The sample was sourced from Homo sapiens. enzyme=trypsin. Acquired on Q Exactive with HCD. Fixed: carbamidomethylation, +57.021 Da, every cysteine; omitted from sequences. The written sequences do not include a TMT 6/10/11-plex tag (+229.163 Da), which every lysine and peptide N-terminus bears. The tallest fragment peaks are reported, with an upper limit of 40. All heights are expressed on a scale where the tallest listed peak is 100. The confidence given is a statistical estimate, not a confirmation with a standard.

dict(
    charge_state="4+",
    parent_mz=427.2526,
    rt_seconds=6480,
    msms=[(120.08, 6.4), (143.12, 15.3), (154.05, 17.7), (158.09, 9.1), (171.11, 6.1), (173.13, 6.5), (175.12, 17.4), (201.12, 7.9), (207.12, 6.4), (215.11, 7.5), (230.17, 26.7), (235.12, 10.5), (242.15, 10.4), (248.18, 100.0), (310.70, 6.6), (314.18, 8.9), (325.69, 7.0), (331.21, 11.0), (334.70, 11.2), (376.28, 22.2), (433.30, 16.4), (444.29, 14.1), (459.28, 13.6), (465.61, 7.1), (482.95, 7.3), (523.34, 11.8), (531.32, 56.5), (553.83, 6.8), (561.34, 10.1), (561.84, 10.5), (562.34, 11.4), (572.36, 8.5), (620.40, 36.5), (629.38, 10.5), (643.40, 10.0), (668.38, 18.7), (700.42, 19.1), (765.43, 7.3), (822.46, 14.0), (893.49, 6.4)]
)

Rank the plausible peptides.
AGLAASLAGPHSIVGR
Chance of being right: 0.99
Runners-up: none

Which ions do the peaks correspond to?
y5 531.32
cleaved tag 230.17
b6 700.42
y6 668.38
y1 175.12
y4 444.29
y8 822.46
y6^2 334.70
y3 331.21
int(GLA) 242.15
y1-NH3 158.09
y3-NH3 314.18
y2-NH3 215.11
y7 765.43
y6-H2O^2 325.69
y9 893.49

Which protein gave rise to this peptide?
Extracellular superoxide dismutase [Cu-Zn] (SOD3, P08294), residues 161 to 176.